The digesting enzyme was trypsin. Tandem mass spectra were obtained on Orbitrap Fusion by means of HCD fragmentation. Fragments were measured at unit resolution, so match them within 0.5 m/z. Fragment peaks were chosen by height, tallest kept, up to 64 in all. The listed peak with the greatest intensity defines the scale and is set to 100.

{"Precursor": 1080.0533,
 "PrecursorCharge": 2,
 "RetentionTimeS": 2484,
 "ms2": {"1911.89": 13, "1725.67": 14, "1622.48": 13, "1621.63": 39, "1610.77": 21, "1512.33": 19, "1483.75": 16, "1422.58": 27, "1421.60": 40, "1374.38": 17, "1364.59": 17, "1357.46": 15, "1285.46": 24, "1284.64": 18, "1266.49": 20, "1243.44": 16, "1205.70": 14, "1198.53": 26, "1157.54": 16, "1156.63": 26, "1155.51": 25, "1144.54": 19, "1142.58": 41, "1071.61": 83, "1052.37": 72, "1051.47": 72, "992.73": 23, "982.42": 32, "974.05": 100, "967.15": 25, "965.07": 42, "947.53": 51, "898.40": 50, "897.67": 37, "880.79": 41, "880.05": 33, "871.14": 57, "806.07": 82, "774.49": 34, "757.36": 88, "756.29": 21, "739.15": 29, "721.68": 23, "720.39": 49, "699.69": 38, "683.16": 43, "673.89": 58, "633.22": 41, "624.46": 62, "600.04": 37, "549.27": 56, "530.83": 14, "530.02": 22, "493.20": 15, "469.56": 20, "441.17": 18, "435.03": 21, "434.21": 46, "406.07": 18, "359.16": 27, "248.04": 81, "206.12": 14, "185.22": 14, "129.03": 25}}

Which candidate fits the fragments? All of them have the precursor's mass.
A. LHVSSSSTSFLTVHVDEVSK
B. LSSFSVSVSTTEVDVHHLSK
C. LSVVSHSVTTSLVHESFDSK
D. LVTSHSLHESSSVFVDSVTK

D fits best.

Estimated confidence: 99%
Matched peaks: 248.04 y2; 434.21 y4; 549.27 y5; 1155.51 y11; 1284.64 y12; 1421.60 y13; 1621.63 y15; 880.05 y16(2+); 974.05 y18(2+); 633.22 b12(2+); 1364.59 b13; 756.29 b14(2+); 1610.77 b15; 806.07 b15(2+); 1725.67 b16; 1911.89 b18; 129.03 y1-H2O; 1051.47 y10-NH3; 1266.49 y12-H2O; 720.39 b7-H2O; 185.22 a2; 1422.58 y13+i; 1622.48 y15+i